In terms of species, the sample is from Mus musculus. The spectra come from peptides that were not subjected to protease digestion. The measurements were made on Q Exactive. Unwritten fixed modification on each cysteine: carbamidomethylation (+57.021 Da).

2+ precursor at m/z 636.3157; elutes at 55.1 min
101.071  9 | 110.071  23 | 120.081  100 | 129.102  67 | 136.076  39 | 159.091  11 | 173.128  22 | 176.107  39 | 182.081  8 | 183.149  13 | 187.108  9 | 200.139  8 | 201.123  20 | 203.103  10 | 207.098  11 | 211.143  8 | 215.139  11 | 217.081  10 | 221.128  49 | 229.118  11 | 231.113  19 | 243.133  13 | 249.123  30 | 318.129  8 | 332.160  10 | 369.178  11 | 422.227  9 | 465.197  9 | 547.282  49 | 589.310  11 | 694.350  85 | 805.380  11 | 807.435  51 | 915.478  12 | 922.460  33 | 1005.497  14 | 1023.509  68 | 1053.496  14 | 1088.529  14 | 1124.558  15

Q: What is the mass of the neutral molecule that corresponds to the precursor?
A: 1270.617 Da; that is (m/z − 1.00728) times 2.

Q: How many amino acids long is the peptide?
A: Peptide length = 11 residues.

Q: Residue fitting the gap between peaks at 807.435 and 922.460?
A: The step is 115.025; aspartate (D) has residue mass 115.027 and matches it.

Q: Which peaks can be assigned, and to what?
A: 547.282: y5+; 694.350: y6+ +F; 807.435: y7+ +L; 922.460: y8+ +D; 1023.509: y9+ +T; 1124.558: y10+ +T; 249.123: b2+ +FT; 465.197: b4+ +TD; 1053.496: b9+; 201.123: y2-H2O+; 1005.497: y9-H2O+; 231.113: b2-H2O+; 332.160: b3-H2O+; 221.128: a2+; 203.103: internal TT; 217.081: internal TD; 229.118: internal DL; 318.129: internal TTD; 120.081: imm(F)

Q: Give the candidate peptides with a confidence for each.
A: FTTDLFGRDLS
How sure: confident

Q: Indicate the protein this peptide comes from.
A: Heterogeneous nuclear ribonucleoprotein F (Hnrnpf, Q9Z2X1), residues 255 to 265.

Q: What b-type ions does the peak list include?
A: b2, b4 and b9.

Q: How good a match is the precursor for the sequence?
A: We calculate m/z 636.3170, so the error is -2.0 ppm.

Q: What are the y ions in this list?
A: y5, y6, y7, y8, y9 and y10.